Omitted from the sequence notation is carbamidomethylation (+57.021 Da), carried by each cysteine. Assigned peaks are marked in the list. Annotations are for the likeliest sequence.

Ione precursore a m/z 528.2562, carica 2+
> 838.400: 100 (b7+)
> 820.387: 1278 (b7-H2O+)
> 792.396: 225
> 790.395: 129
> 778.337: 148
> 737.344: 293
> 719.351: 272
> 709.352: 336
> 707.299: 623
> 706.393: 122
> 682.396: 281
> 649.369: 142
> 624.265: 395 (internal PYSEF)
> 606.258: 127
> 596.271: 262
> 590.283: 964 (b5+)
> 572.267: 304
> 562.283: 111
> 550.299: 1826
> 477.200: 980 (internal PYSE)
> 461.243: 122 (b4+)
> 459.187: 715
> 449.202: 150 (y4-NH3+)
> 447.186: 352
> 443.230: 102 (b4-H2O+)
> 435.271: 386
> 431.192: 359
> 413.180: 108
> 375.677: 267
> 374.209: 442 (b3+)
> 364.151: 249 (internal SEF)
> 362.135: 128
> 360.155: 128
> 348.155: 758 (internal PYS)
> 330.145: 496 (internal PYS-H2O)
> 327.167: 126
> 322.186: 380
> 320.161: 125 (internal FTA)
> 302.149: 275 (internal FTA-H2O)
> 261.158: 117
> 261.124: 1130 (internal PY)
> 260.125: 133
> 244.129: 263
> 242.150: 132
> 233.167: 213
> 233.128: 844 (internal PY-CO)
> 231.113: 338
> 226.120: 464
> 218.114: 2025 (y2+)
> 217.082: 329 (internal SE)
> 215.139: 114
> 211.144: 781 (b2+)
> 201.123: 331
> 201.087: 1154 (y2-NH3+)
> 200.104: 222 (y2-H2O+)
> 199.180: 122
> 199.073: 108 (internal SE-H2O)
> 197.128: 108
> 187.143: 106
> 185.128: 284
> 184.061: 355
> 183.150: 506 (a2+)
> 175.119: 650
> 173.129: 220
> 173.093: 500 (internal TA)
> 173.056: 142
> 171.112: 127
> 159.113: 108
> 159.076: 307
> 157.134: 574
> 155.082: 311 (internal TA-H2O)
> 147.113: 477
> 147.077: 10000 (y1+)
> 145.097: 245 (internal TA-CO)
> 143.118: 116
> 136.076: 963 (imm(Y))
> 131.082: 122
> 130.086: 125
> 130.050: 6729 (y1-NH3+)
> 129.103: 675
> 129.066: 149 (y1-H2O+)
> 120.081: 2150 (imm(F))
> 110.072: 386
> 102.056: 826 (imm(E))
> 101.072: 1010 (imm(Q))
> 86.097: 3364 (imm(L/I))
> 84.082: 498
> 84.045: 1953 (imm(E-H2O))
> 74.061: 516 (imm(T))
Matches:
* LPYSEFTAQ (99%)
Mods: none
Calculated monoisotopic mass: 1054.4971 Da
Error: +0.7 ppm
Share of listed intensity explained: 73%
Cleavages seen: 6 of 8
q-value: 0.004
Protein's organism: Sordaria macrospora
Specificity: one end was not made by the enzyme
Order not fixed by the main ion series: L1-P2, F6-T7

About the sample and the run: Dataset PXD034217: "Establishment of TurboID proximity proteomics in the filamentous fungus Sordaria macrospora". Sample species: Sordaria macrospora. Sample conditions: material: mycelium; medium: Sordaria Westergaard's medium with 50 nM biotin and 40 mg/L arginine; time: 4 days growth; treatment: biotin boost 10 µM, 30 min; extract: biotin affinity purification (Strep-Tactin). Protein digestion was performed with trypsin. The instrument in this experiment was Q Exactive HF. Fragments with a clear isotope pattern were recalculated as singly charged ions.